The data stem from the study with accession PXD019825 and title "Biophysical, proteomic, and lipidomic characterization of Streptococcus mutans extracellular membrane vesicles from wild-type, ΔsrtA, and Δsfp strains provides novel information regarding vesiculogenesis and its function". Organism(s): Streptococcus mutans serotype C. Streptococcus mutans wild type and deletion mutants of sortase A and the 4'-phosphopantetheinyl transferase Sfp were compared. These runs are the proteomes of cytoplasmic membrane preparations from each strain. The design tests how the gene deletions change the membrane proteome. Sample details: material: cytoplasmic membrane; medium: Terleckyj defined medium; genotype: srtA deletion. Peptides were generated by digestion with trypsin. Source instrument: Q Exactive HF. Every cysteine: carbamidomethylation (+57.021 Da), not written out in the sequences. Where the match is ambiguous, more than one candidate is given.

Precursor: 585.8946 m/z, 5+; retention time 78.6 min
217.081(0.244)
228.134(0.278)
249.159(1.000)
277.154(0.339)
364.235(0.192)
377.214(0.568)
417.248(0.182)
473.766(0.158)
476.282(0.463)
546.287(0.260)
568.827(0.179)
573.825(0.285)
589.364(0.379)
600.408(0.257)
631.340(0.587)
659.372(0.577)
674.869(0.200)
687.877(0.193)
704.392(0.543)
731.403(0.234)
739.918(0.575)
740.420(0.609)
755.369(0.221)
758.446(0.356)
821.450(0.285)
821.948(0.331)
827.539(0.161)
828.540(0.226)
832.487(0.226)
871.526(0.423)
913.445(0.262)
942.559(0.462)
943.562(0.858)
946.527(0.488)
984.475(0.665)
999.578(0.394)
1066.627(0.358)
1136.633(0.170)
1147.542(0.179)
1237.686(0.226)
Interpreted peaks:
y(3)	377.214
y(4)	476.282
y(5)	589.364
y(6)	704.392
y(7)	832.487
y(8)	946.527
y(8)^2+	473.766
y(10)^2+	573.825
y(11)^2+	631.340
y(12)^2+	687.877
y(13)^2+	731.403
b(3)	364.235
b(6)	755.369
b(8)	913.445
b(9)	984.475
b(10)	1147.542
Candidate peptides: {"ILHFDETGAYTDTSIDTVNKDIVTTR": "near certain"}
Modifications: none
Elemental formula: C127H201N33O46
Calculated mass: 2924.4403 Da
Mass error: -1.3 ppm
Intensity explained: 39%
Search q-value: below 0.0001
Protein match: Glucosyltransferase-I (gtfB, P08987)
Measured neutral mass: 2924.437 Da
Order not shown by the fragments: I1-H3, F4-E6, T7-G8, T11-T13, T17-V18, T24-R26